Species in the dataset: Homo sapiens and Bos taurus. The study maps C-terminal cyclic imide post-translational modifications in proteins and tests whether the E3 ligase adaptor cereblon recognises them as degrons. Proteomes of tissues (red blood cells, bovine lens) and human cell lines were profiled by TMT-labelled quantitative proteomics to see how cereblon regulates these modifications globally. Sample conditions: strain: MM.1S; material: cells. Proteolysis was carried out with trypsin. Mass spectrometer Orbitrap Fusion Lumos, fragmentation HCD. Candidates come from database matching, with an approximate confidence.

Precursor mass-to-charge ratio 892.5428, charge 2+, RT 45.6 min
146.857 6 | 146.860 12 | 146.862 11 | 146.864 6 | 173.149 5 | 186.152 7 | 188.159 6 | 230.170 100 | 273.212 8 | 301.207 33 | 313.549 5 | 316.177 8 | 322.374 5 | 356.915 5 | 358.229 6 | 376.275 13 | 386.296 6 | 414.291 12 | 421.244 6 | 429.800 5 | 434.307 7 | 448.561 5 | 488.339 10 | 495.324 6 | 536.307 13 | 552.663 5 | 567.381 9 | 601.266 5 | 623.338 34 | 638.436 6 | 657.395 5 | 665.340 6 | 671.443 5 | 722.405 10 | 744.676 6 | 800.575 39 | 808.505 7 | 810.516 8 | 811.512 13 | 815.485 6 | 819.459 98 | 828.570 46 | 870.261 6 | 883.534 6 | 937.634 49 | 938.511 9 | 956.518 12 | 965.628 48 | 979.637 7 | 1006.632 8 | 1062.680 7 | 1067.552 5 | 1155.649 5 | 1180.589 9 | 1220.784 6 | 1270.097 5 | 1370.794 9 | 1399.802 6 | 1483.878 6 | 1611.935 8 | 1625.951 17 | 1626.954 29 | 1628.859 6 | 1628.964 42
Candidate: [TMT6plex]-ALGK[TMT6plex]HPVSC[Carbamidomethyl]K[TMT6plex] (prob. 99%)
Modifications: a TMT 6/10/11-plex tag on the N-terminus, a TMT 6/10/11-plex tag on K4, carbamidomethylation on C9 and a TMT 6/10/11-plex tag on K10
Precursor error: -2.0 ppm
Explained intensity: 62%
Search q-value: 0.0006
Species: Homo sapiens
Observed mass: 1783.071 Da
Fragment matches:
- y1, 376.275
- y2, 536.307
- y3, 623.338
- y4, 722.405
- y5, 819.459
- y6, 956.518
- y7(2+), 657.395
- y8, 1370.794
- y9, 1483.878
- b1, 301.207
- b2, 414.291
- b4, 828.570
- b5, 965.628
- b6, 1062.680
- y6-H2O, 938.511
- a1, 273.212
- a2, 386.296
- a4, 800.575
- a5, 937.634
- p-H2O(2+), 883.534
- internal-K[TMT6plex]H, 495.324
- whole tag, 230.170